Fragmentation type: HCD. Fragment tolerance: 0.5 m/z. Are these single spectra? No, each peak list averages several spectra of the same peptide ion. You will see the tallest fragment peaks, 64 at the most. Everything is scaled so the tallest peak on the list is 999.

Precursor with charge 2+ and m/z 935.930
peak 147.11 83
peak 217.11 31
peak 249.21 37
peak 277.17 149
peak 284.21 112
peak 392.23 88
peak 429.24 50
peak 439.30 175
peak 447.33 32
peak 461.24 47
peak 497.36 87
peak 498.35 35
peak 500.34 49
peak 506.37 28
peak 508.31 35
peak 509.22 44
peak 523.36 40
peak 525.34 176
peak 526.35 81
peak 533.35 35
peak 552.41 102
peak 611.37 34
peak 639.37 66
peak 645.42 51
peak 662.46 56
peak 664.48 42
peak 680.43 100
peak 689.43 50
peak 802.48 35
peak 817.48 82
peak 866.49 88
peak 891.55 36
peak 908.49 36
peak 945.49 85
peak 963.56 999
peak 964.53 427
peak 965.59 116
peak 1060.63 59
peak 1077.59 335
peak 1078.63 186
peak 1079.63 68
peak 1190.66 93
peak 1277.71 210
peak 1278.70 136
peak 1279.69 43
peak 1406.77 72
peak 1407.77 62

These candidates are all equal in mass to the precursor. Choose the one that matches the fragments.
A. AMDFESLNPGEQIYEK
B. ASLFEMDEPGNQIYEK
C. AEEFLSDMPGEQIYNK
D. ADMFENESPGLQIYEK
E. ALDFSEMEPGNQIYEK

The answer is A.

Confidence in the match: 0.99
Annotation: [(147.11, "y1"), (439.30, "y3"), (447.33, "b4-H2O"), (552.41, "y4"), (639.37, "y11²⁺"), (662.46, "y5-H2O"), (680.43, "y5"), (866.49, "y7"), (908.49, "b8"), (945.49, "y8-H2O"), (963.56, "y8"), (964.53, "y8 isotope"), (1060.63, "y9-NH3"), (1077.59, "y9"), (1078.63, "y9 isotope"), (1190.66, "y10"), (1277.71, "y11"), (1278.70, "y11 isotope"), (1406.77, "y12"), (1407.77, "y12 isotope")]